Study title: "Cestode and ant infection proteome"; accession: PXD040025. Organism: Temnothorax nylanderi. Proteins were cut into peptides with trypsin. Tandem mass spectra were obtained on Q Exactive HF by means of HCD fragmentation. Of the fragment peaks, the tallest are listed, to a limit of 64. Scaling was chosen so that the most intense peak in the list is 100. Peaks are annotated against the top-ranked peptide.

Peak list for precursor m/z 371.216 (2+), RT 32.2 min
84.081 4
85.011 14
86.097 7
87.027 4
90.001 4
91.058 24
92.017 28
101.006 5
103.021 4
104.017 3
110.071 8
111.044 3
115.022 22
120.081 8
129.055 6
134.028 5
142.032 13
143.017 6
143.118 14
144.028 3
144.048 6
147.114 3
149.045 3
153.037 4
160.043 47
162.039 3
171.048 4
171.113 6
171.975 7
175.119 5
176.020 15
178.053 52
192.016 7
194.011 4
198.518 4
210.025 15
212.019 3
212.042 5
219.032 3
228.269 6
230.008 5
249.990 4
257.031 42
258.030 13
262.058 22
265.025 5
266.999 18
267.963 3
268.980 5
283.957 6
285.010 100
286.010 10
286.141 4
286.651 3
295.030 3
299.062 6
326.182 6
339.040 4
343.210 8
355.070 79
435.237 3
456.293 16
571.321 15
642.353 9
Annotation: y1 +R 175.12; y3 +PA 343.21; y4 +L 456.29; y5 +D 571.32; y6 +A 642.35; b2 +VA 171.11; b3 +D 286.14; y3-NH3 326.18; a2 143.12; L/I immonium 86.10
Sequence: VADLPAR
How sure: very likely
Monoisotopic mass: 740.4181 Da | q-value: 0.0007